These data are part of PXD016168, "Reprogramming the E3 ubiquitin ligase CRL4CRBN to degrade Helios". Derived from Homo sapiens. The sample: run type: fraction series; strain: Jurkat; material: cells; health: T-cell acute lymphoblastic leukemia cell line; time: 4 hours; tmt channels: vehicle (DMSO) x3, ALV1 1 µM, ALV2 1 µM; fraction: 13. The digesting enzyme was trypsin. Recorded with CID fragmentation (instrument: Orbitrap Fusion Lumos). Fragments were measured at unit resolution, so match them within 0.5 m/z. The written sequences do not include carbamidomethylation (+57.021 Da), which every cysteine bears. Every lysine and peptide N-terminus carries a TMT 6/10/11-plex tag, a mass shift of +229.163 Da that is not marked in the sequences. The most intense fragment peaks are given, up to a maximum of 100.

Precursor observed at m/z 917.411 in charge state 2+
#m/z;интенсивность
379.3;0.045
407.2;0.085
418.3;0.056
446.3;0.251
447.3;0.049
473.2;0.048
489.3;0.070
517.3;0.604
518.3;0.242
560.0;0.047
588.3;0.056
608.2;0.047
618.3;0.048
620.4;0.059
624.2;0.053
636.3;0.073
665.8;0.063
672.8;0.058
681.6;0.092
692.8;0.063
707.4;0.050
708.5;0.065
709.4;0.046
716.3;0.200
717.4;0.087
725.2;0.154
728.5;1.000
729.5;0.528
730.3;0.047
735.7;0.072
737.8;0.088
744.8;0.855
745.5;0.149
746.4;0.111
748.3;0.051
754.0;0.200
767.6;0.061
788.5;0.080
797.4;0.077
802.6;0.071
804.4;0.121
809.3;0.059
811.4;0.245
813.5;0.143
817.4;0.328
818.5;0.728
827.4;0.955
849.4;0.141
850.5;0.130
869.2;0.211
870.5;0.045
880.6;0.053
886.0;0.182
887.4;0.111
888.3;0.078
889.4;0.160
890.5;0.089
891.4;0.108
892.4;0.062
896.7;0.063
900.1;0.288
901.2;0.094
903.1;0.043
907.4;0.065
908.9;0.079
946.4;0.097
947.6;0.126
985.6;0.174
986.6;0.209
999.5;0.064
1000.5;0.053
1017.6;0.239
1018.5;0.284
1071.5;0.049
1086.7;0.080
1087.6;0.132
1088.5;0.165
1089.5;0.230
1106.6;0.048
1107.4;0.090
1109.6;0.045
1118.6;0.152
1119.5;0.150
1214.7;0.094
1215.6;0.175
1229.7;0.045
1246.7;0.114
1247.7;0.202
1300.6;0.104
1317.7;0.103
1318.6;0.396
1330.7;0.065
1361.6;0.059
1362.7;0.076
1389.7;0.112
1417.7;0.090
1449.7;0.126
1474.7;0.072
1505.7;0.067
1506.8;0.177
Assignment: SEAPNW(diox)ATQDSGFY
Match probability: 90%
PTMs: dioxidation on W6; Molecular formula: C78[13C]4H113N18[15N]O29; Intensity explained: 33%; Bond coverage: 9 of 13; Protein match: Eukaryotic translation initiation factor 3 subunit E (EIF3E, P60228); Residues: 432-445; Organism: Homo sapiens; Measured neutral mass: 1832.807 Da; Order taken from the database: S1-E2, P4-N5, S11-G12, F13-Y14
Assigned peaks: 473.2 y4; 588.3 y5; 716.3 y6; 817.4 y7; 1106.6 y9; 1317.7 y11; 446.3 b2; 517.3 b3; 728.5 b5; 946.4 b6; 1017.6 b7; 1118.6 b8; 1246.7 b9; 1361.6 b10; 1505.7 b12; 870.5 y8-H2O; 1088.5 y9-H2O; 1089.5 y9-NH3; 999.5 b7-H2O; 1229.7 b9-NH3; 418.3 a2; 489.3 a3; 447.3 b2 M+1; 518.3 b3 M+1; 717.4 y6 M+1; 729.5 b5 M+1